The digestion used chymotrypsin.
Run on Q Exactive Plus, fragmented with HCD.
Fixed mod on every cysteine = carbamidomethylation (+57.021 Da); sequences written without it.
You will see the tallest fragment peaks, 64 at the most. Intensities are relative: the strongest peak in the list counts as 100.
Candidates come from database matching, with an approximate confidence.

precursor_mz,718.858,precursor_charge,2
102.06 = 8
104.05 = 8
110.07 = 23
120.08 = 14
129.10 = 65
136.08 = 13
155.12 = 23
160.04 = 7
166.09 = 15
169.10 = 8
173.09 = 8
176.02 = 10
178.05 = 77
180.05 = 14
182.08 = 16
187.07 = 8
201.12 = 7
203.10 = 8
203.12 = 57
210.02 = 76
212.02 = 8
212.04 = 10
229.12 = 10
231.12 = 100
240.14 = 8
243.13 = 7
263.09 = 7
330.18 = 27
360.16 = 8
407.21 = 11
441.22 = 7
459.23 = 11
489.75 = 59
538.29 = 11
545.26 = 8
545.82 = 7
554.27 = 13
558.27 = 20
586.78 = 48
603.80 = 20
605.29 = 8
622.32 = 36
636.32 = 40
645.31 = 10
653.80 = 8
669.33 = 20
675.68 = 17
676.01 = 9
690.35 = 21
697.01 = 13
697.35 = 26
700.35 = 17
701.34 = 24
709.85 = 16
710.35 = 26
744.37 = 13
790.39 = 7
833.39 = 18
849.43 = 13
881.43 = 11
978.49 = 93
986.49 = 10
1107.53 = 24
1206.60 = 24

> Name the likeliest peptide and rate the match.
VMVEPHRHEGVF
Confidence: 0.99
Other candidates: none close

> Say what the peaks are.
mz,ion
102.06,Imm-E
104.05,Imm-M
110.07,Imm-H
120.08,Imm-F
166.09,y1
187.07,internal-EG
201.12,internal-VE-CO
203.12,a2
229.12,internal-VE
231.12,b2
330.18,b3
360.16,internal-MVE
441.22,y7²⁺
459.23,b4
489.75,y8²⁺
545.26,y9-H2O²⁺
554.27,y9²⁺
558.27,b9²⁺
586.78,b10²⁺
603.80,y10²⁺
636.32,b11²⁺
669.33,y11²⁺
709.85,p-H2O²⁺
710.35,p-H2O²⁺+i
744.37,y6
849.43,b7
881.43,y7
978.49,y8
986.49,b8
1107.53,y9
1206.60,y10

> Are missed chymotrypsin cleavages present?
Missed cleavages: none.